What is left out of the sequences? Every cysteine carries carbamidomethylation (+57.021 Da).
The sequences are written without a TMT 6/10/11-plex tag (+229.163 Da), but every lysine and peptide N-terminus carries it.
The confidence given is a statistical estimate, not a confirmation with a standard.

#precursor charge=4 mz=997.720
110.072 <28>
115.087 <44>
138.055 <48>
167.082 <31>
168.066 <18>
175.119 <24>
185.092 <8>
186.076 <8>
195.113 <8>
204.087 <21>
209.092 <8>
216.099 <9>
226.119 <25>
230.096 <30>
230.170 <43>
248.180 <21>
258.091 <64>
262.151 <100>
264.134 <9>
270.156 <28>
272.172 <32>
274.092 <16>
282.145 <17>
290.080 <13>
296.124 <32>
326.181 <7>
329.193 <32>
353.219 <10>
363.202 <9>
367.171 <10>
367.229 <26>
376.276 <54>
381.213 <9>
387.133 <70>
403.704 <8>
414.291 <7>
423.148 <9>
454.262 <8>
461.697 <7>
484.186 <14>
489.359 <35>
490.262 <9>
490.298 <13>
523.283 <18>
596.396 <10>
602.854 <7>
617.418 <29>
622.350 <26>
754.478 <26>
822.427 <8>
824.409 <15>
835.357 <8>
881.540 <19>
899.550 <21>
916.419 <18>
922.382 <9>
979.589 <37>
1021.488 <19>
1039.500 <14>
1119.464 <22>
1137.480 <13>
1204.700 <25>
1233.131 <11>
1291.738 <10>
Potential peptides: none found
Neutral mass: 3986.851 Da

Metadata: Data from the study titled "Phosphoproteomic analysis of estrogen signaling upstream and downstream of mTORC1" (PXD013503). The material is from Homo sapiens. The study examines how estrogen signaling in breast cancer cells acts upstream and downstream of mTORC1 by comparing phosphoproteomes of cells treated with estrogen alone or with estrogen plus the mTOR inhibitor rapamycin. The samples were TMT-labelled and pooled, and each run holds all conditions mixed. Sample details: strain: MCF-7; material: cells; mixed conditions: estrogen; estrogen plus rapamycin. Note that the instrument was Q Exactive.